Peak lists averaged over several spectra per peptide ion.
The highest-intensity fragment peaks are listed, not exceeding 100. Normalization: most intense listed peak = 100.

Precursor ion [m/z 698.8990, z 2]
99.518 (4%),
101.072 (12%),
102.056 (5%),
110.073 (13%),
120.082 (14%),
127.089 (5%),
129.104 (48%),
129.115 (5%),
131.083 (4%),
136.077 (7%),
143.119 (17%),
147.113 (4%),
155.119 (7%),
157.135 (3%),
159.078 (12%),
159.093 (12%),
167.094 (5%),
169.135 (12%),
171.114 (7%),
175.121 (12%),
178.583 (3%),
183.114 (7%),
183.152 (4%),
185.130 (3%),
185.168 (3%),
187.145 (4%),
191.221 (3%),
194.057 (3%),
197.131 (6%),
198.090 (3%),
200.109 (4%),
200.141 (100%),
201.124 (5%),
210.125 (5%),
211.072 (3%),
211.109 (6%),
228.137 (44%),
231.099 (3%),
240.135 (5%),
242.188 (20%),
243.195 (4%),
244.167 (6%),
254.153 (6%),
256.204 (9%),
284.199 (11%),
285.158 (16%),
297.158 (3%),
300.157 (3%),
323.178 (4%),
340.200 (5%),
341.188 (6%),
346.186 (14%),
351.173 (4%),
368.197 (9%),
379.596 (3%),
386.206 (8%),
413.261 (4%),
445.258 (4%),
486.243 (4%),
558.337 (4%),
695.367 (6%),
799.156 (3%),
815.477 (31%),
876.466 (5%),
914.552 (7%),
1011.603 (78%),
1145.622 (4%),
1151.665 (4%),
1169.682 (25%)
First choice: [Carbamidomethyl]-GLGTPVGSLLVGNR
Estimated confidence: firm
Runners-up: nothing close
PTMs: carbamidomethylation on the N-terminus
Elemental formula: C60H105N19O19
Calculated monoisotopic mass: 1395.7834 Da
Bond coverage: 9 of 13
Protein match: Low specificity L-threonine aldolase (ltaE, P75823)
Order not fixed by the main ion series: G1-L2, G7-L9, G12-N13
Annotation: y1 +R at 175.121; y3 +GN at 346.186; y4 +V at 445.258; y5 +L at 558.337; y8 +GSL at 815.477; y9 +V at 914.552; y10 +P at 1011.603; y12 +GT at 1169.682; b2 +[Carbamidomethyl]-GL at 228.137; b3 +G at 285.158; b4 +T at 386.206; y12-H2O at 1151.665; b2-H2O at 210.125; b4-H2O at 368.197; a2 at 200.141; int. GT-CO at 131.083; int. LG-CO at 143.119; int. GT at 159.078; int. PV-CO at 169.135; int. LG at 171.114; int. SL-H2O at 183.114; int. PV at 197.131; int. SL at 201.124; int. PVG at 254.153; int. PVGS at 341.188; R immonium at 129.115

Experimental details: The material is from Escherichia coli. Fragment ions were generated by HCD.